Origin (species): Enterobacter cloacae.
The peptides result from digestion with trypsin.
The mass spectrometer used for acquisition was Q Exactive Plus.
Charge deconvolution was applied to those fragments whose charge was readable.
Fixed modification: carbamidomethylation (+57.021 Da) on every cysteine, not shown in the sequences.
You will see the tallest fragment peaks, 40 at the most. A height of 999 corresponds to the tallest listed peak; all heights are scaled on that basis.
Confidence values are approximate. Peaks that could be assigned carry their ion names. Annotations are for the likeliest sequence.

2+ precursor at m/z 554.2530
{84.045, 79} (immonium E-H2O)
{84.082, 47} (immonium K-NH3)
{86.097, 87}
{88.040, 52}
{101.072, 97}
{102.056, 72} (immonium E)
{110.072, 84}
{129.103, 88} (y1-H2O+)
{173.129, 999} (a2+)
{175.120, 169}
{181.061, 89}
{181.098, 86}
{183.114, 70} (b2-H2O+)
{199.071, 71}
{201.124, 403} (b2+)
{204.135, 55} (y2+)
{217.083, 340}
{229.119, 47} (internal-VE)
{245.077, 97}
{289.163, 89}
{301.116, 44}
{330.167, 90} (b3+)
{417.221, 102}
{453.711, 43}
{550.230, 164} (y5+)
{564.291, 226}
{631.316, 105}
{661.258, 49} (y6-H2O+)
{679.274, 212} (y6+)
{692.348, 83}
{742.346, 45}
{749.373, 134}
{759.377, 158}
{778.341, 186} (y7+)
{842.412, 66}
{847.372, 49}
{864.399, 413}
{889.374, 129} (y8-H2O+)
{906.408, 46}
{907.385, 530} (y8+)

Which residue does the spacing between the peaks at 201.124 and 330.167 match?
The residue mass of glutamate (E) is 129.043, which matches the gap of 129.043.

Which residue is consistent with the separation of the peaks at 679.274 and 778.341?
The match is valine (V): gap 99.067, residue mass 99.068.

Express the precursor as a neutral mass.
Mass (neutral) 1106.491 Da, computed as (m/z − 1.00728) × 2.

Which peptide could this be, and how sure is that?
* TVEVEGCEGK 0.99

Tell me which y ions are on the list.
y2, y5, y6, y7 and y8.

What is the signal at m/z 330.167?
The peak at m/z 330.167 belongs to b3+, i.e. the first 3 residues (TVE), charge 1+.